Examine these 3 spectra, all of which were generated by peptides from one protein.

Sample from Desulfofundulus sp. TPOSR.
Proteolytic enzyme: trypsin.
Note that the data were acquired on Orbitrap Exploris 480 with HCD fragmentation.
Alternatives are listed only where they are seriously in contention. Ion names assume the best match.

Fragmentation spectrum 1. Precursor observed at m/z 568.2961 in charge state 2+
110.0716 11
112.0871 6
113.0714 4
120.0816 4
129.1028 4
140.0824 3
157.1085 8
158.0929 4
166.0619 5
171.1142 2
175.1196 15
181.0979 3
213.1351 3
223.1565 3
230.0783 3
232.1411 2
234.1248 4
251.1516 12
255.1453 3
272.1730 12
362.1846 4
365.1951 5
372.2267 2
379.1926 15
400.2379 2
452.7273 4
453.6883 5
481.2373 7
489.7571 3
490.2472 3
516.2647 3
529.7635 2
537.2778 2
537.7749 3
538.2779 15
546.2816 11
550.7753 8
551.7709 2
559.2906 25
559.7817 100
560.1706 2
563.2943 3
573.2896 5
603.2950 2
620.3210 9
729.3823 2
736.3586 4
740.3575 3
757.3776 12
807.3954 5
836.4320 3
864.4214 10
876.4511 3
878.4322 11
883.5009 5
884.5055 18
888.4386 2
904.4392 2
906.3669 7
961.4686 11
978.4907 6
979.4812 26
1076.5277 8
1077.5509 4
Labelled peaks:
110.0716,H immonium
112.0871,R-NH3 immonium
120.0816,F immonium
157.1085,y1-H2O
158.0929,y1-NH3
175.1196,y1
232.1411,y2
362.1846,y3-NH3
379.1926,b7^2+
400.2379,b4
452.7273,b8^2+
481.2373,b9^2+
490.2472,y9^2+
516.2647,y4
559.2906,p-H2O^2+
559.7817,p-NH3^2+
563.2943,b5
573.2896,y5
603.2950,b6-NH3
620.3210,b6
729.3823,a7
736.3586,y6
740.3575,b7-NH3
757.3776,b7
807.3954,y7
876.4511,a8
878.4322,y8
904.4392,b8
961.4686,b9
979.4812,y9
Proposed peptides: {"RTAAYGHFGR": "very high"}

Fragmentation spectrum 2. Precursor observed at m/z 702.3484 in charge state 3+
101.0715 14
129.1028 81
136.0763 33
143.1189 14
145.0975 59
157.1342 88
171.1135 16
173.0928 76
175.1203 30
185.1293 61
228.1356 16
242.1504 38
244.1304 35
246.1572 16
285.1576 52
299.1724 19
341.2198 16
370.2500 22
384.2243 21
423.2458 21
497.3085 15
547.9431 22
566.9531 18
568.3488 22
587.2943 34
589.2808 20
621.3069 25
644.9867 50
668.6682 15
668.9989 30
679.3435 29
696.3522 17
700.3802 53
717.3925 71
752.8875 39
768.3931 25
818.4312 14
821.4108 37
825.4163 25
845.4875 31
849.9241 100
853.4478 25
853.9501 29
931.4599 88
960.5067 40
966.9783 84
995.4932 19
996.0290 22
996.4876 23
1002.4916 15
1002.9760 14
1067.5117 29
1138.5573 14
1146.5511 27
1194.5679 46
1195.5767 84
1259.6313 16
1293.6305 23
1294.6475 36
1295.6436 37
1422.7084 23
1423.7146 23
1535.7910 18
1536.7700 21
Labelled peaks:
136.0763,Y immonium
145.0975,a2
173.0928,b2
175.1203,y1
244.1304,b3
587.2943,y4
589.2808,b11^2+
621.3069,y15^3+
644.9867,y16^3+
668.6682,y17^3+
668.9989,y17^3+ isotope
679.3435,y11^2+
696.3522,p-H2O^3+
700.3802,y5
752.8875,y12^2+
821.4108,y13^2+
849.9241,y14^2+
931.4599,y15^2+
966.9783,y16^2+
1002.4916,y17^2+
Proposed peptides: {"TAAYGHFGRTDIDLPWER": "very high"}
Likely co-fragmented peptide: LAGGVAVIQVGAATETEMKEK/3 at m/z 701.38, with b2 185.1293, b3 242.1504, b4 299.1724, b7 568.3488, y11 1194.5679

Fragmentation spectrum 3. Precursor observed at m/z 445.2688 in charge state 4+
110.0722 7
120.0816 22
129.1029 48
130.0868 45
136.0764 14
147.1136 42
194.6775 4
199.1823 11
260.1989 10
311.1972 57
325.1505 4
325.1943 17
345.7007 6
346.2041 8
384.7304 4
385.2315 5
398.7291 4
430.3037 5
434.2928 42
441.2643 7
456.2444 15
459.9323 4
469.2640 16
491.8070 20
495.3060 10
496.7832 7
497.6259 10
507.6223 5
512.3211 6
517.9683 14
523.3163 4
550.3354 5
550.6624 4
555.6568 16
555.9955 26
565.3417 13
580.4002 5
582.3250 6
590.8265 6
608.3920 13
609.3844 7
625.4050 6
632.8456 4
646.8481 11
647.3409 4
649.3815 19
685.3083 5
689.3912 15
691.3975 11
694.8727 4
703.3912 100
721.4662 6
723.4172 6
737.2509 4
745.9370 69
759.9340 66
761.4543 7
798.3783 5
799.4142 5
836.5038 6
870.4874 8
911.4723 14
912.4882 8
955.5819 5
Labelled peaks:
110.0722,H immonium
120.0816,F immonium
129.1029,y1-H2O
130.0868,y1-NH3
147.1136,y1
199.1823,a2
260.1989,y2
325.1943,b5^2+
398.7291,b6^2+
430.3037,y4
434.2928,y8^2+
456.2444,b7^2+
469.2640,b12^3+
491.8070,y9^2+
512.3211,b4
517.9683,y13^3+
555.6568,y14^3+
555.9955,y14^3+ isotope
565.3417,y10^2+
582.3250,b9-NH3^2+
649.3815,b5
689.3912,y12-H2O^2+
694.8727,b12-NH3^2+
703.3912,b12^2+
759.9340,b13^2+
911.4723,b7
Proposed peptides: {"LIREHFDLRPAGIIK": "very high"}

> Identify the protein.
S-adenosylmethionine synthase (metK, A0A1M6I210, Desulfofundulus thermosubterraneus).

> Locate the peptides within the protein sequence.
LIREHFDLRPAGIIK (340-354), RTAAYGHFGR (365-374), TAAYGHFGRTDIDLPWER (366-383).

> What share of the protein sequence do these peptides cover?
Coverage 9% (34/396 residues).